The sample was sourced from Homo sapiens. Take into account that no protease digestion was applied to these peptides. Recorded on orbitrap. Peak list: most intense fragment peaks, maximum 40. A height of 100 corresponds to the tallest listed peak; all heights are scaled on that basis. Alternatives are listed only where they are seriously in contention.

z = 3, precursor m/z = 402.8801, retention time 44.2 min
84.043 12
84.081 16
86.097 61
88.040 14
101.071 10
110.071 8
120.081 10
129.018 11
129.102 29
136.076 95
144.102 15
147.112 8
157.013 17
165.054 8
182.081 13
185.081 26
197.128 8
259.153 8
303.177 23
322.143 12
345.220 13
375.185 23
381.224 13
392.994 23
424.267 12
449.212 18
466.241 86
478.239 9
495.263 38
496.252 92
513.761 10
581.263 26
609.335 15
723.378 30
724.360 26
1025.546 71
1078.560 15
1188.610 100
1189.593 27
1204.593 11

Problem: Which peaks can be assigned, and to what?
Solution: immonium Q-NH3 (84.043) | immonium L/I (86.097) | immonium D (88.040) | a1+ (101.071) | immonium Y (136.076) | y1+ (182.081) | b3-NH3+ (381.224) | y3-NH3+ (449.212) | y3+ (466.241) | b4-H2O+ (495.263) | b4-NH3+ (496.252) | y4+ (581.263) | b5-NH3+ (609.335) | b6-H2O+ (723.378) | b6-NH3+ (724.360) | b8+ (1025.546) | y8+ (1078.560)

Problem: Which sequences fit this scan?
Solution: QLRDLDQRY - very strong, 99%